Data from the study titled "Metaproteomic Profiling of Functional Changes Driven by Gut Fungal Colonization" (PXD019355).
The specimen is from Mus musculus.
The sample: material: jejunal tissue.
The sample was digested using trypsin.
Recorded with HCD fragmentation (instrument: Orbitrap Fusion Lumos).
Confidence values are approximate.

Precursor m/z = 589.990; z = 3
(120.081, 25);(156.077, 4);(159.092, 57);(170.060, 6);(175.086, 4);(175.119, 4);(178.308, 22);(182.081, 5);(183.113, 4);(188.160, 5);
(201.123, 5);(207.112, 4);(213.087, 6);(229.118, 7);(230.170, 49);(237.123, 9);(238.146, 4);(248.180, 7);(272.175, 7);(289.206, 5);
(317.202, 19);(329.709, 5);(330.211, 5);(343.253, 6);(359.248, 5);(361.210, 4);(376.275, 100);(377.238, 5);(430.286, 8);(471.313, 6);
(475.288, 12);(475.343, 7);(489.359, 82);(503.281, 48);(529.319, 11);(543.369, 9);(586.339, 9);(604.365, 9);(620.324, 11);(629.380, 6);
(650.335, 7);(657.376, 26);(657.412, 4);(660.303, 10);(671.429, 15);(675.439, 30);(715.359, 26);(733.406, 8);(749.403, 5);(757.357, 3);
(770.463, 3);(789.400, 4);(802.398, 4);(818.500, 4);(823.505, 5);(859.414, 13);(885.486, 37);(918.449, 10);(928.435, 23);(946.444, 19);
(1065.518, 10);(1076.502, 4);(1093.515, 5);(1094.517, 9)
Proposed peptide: [TMT6plex]-SWPDSGSFWLK[TMT6plex]
Confidence in the match: 99%
Lower-ranked matches: none found
Monoisotopic mass: 1766.9398 Da
Matched intensity: 62%
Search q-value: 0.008
Species: Mus musculus
Identified fragments:
* 376.28 = y1
* 489.36 = y2
* 159.09 = immonium W
* 230.17 = whole tag
* 503.28 = b2
* 675.44 = y3
* 715.36 = b4
* 120.08 = immonium F
* 928.44 = b7-H2O
* 317.20 = b1
* 946.44 = b7
* 859.41 = b6
* 475.29 = a2
* 918.45 = a7
* 1065.52 = a8
* 213.09 = internal PD
* 329.71 = y3-NH3²⁺
* 359.25 = y1-NH3
* 1093.52 = b8
* 289.21 = a1
* 802.40 = b5